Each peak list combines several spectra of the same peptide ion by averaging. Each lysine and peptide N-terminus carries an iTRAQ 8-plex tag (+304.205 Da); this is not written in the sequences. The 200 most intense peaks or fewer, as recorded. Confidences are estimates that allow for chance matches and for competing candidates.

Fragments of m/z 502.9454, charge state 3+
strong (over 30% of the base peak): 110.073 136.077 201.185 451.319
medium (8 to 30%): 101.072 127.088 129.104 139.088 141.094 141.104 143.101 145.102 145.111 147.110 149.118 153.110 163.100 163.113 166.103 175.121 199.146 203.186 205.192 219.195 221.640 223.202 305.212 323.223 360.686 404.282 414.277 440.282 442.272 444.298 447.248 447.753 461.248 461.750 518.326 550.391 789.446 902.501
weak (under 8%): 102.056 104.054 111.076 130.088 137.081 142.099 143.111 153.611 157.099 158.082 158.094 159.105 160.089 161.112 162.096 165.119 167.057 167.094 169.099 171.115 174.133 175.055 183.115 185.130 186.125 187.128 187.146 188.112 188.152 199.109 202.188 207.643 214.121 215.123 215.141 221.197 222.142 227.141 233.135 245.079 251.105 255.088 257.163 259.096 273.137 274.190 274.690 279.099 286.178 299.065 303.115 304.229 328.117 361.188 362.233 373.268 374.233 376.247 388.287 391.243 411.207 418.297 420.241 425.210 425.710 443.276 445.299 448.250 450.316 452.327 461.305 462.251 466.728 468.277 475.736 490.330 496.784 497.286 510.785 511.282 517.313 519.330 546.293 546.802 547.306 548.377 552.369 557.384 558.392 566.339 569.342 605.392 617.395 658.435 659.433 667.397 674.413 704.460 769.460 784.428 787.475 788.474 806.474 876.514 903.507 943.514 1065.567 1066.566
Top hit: HYDETLAVVR
Match probability: 99%
Chemical formula: C60[13C]7H107N18[15N]O20 | Calculated monoisotopic mass: 1505.8145 Da | Matched intensity: 34% | Organism: Escherichia coli | Order taken from the database: A7-V8
Peak identities:
ion	m/z
y1	175.121
y2	274.190
y4	444.298
y5	557.384
y6	658.435
y7	787.475
y8	902.501
y9	1065.567
b1	442.272
b1^2	221.640
b3^2	360.686
b4^2	425.210
b5^2	475.736
y1-NH3	158.094
y2-NH3	257.163
y7-H2O	769.460
b5-H2O^2	466.728
a1	414.277
internal-TLA	286.178
immonium E	102.056
immonium H	110.073
immonium Y	136.077
tag ion	305.212
immonium H+i	111.076
immonium Y+i	137.081
b1^2+i	222.142
b3^2+i	361.188
b4^2+i	425.710
b1+i	443.276
y4+i	445.299
y5+i	558.392
y6+i	659.433
y7+i	788.474
y8+i	903.507
y9+i	1066.566

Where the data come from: This sample is of Escherichia coli origin. Tandem mass spectra were obtained by HCD.